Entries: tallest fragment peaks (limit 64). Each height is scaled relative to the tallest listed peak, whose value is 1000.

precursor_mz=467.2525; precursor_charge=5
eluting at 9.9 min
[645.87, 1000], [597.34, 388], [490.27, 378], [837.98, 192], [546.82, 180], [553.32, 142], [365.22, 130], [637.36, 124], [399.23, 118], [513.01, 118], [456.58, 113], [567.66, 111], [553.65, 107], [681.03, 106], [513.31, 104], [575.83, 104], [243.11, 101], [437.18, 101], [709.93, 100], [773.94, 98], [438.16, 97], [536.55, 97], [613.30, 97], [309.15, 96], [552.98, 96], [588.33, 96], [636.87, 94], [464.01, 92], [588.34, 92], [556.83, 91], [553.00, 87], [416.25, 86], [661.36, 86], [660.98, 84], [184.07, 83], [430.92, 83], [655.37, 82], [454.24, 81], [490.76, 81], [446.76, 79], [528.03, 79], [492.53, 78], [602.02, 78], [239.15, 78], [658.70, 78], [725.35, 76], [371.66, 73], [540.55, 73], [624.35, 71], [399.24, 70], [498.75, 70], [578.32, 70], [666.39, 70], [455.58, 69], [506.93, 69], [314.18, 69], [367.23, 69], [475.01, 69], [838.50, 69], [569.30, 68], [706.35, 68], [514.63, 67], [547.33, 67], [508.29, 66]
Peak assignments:
* 446.76 = y7++
* 490.27 = y8++
* 546.82 = y9++
* 597.34 = y10++
* 645.87 = y11++
* 773.94 = y13++
* 837.98 = y14++
* 588.33 = y10-H2O++
* 636.87 = y11-H2O++
* 637.36 = y11-NH3++
* 513.31 = int(KQQK)
Call: (ac)-MNNQKQQKPTLSGQRFKTR
Confidence: probable
Calculated mass: 2331.2230 Da
Precursor error: +1.3 ppm
Share of listed intensity explained: 37%
Bond coverage: 7 of 18
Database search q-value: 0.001
From protein: eIF5-mimic protein 2 (Bzw1, Q9CQC6)
Residues: 1-19
Measured neutral mass: 2331.226 Da

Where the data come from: The sample derives from Mus musculus. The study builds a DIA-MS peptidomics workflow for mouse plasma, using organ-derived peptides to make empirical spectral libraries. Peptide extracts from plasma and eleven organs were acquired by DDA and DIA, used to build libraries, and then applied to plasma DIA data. Sample details: material: pancreas; extract: endogenous peptide extract. Protease: none. MS instrument: timsTOF HT.